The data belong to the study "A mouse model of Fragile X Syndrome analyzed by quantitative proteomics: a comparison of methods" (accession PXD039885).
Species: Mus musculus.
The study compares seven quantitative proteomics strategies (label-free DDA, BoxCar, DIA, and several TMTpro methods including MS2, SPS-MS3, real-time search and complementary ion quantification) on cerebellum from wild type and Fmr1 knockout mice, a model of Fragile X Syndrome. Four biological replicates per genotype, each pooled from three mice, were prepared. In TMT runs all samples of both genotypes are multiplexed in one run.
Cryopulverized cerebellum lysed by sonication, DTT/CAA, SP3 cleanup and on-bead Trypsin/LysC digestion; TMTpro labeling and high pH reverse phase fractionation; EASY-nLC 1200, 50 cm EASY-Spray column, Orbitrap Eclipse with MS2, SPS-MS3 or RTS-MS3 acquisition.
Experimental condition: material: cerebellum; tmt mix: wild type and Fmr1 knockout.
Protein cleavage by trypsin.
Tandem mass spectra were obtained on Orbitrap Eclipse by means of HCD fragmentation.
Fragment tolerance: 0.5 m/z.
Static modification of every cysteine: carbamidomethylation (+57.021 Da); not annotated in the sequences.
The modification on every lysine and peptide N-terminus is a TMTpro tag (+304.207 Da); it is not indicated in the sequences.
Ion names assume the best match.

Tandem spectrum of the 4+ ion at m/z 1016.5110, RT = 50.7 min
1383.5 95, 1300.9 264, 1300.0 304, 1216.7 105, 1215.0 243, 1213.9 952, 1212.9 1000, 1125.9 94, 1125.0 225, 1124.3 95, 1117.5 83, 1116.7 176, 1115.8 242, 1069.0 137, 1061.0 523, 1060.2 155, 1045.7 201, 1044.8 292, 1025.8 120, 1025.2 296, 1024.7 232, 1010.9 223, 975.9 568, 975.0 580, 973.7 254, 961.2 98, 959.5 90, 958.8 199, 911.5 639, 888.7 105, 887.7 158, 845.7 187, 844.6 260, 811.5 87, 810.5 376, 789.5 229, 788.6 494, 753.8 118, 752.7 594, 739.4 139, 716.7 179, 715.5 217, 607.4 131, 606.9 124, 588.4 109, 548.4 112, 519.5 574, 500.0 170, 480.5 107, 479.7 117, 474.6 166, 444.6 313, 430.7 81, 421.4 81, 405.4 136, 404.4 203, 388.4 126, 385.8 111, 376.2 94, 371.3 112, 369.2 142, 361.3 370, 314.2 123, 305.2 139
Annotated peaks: 361.3 -> y3 +GER; 474.6 -> y4 +L; 715.5 -> y6 +QL; 844.6 -> y7 +E; 973.7 -> y8 +E; 1044.8 -> y9 +A; 1115.8 -> y10 +A; 1212.9 -> y11 +P; 606.9 -> y11++; 1300.0 -> y12 +S; 404.4 -> b1 +V; 519.5 -> b2 +D; 788.6 -> b5 +GPD; 887.7 -> b6 +V; 444.6 -> b6++; 958.8 -> b7 +A; 752.7 -> b9++ +LK; 1024.7 -> b14++; 1124.3 -> b16++ +AQ; 789.5 -> b5 iso1; 888.7 -> b6 iso1; 1045.7 -> y9 iso1; 1116.7 -> y10 iso1; 1213.9 -> y11 iso1; 1300.9 -> y12 iso1
Candidates, best first: {"VDGPDVALKDSDQVAQSDGEESPAAEEQLLGER": 0.99}
Formula: C158[13C]14H278N42[15N]4O66
Theoretical neutral mass: 4062.0162 Da
Share of listed intensity explained: 53%
Bonds covered: 17 of 32
From protein: Protein transport protein Sec31A (Sec31a, Q3UPL0)
Protein positions: 510-542
Species: Mus musculus
Measured neutral mass: 4062.015 Da